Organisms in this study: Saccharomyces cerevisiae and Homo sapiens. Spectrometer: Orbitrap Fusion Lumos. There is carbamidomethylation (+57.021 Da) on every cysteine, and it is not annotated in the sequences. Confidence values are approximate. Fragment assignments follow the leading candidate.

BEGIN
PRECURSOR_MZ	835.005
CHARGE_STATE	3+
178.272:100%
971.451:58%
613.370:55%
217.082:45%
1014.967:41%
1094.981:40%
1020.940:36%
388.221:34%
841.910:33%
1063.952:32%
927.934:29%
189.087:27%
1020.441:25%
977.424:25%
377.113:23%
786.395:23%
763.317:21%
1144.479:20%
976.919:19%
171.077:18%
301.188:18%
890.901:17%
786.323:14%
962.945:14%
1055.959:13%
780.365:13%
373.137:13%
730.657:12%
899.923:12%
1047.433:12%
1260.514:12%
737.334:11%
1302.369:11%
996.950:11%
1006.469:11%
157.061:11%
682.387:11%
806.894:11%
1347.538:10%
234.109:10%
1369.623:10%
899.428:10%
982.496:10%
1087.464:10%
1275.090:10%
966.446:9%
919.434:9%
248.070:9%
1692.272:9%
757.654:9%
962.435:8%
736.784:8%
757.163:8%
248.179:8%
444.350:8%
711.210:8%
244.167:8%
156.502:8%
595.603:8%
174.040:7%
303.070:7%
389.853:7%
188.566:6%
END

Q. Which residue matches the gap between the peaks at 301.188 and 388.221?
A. Measured gap 87.033 versus residue mass 87.032: a match to serine (S).

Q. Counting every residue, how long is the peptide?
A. The peptide has 24 residues.

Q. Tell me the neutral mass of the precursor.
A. 2501.993 Da, obtained as 3 × (m/z − 1.00728).

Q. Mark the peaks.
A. 189.087: a2, 217.082: b2, 244.167: y2, 248.070: internal CS, 301.188: y3, 377.113: b3, 388.221: y4, 613.370: y6, 682.387: y7-H3PO4, 780.365: y7, 841.910: y17-H3PO4^2, 890.901: y17^2, 899.428: y18-H3PO4^2, 899.923: y18-H3PO4^2 13C, 927.934: y19-H3PO4^2, 971.451: y20-H3PO4^2, 976.919: y19^2, 977.424: y19^2 13C, 982.496: y10-H3PO4, 1014.967: y21-H3PO4^2, 1020.441: y20^2, 1020.940: y20^2 13C, 1063.952: y21^2, 1094.981: y22-H3PO4^2

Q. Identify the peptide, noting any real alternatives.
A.
* TDCSSGDASRPSSDNADS(ph)PKSGPK: 0.99

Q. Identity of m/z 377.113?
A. Identity of m/z 377.113: b3 - the first 3 residues (TDC), charge 1+.

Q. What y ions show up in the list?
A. y2, y3, y4, y6, y7, y17, y19, y20 and y21.

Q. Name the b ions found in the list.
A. b2 and b3.